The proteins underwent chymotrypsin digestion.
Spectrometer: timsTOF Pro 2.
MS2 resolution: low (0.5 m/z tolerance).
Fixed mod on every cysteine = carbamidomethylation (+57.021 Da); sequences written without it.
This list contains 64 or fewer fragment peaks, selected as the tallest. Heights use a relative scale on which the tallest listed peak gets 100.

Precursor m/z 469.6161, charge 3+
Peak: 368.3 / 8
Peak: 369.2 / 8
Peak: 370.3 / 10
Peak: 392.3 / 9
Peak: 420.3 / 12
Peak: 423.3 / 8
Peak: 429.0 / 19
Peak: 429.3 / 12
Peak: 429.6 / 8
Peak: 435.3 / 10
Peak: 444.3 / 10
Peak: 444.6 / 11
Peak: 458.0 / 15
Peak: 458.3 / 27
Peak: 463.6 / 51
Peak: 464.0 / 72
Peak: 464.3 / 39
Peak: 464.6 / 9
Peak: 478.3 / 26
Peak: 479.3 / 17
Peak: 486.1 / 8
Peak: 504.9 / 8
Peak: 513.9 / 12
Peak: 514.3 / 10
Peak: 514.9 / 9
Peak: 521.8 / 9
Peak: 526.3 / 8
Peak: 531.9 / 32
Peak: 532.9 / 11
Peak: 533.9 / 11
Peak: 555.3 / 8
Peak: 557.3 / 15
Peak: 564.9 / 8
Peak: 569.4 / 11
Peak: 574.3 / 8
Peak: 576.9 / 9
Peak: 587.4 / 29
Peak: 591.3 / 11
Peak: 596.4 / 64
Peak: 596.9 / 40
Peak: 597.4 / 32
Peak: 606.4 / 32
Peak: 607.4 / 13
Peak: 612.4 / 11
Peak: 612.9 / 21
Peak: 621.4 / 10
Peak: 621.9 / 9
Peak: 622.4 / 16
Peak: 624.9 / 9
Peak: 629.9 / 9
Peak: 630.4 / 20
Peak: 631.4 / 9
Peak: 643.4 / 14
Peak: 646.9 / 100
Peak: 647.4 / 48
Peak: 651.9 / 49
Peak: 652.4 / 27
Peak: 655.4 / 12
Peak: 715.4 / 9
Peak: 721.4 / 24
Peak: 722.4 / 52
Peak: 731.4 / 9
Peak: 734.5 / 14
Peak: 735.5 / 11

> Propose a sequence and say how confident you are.
NTEKTVKKIKAF
ID confidence: confident, 99%

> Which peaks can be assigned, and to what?
478.3 y4
606.4 y5
734.5 y6
531.9 y9++
596.4 y10++
646.9 y11++
574.3 b5
521.8 b9++
621.4 b11++
464.0 precursor-H2O+++
607.4 y5 iso1

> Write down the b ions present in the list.
b5, b9 and b11.